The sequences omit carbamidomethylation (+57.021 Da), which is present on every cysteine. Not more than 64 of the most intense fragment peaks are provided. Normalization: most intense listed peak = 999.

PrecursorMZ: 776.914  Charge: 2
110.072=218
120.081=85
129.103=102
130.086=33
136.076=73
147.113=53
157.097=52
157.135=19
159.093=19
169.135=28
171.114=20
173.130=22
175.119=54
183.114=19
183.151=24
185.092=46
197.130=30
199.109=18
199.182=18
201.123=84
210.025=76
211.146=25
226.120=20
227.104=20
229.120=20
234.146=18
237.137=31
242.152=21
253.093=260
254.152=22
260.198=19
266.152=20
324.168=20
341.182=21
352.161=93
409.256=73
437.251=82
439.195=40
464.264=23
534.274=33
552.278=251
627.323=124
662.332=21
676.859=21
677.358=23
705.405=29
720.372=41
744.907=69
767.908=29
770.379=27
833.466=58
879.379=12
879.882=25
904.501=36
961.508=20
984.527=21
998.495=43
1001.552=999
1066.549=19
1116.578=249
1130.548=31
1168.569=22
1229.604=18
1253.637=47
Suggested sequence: LSVHDPAGALQAAFR
Confidence: very strong
Elemental formula: C69H109N21O20 | Theoretical neutral mass: 1551.8158 Da | Taxon: Homo sapiens | Neutral mass: 1551.813 Da | Order taken from the database: L1-S2, G8-A9, A12-F14
Fragment ions:
ion	m/z
imm(H)	110.072
imm(F)	120.081
a2	173.130
y1	175.119
b2-H2O	183.114
b2	201.123
internal PAG	226.120
internal VH	237.137
internal LQ	242.152
internal HD	253.093
internal SVH	324.168
internal VHD	352.161
a4	409.256
b4	437.251
internal SVHD	439.195
y4	464.264
b5	552.278
y12^2	627.323
y13^2	676.859
y13^2 M+1	677.358
y6	705.405
b7	720.372
p-H2O^2	767.908
y8	833.466
y9	904.501
b10	961.508
y10-NH3	984.527
y10	1001.552
y11	1116.578
y12	1253.637

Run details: The sample material stems from Homo sapiens. Frozen tissue, N-glycan release, ethanol protein precipitation; urea denaturation, DTT/IAA, Lys-C/trypsin digestion, C18 desalting; nanoAcquity UHPLC with Q Exactive Plus, data-dependent acquisition (top 15), label-free, technical triplicates. Experimental condition: material: lung tissue; clinical group: lung adenocarcinoma tumor; method: nanoLC-MS/MS, Q Exactive Plus, data-dependent, label-free. The fragmentation method was HCD.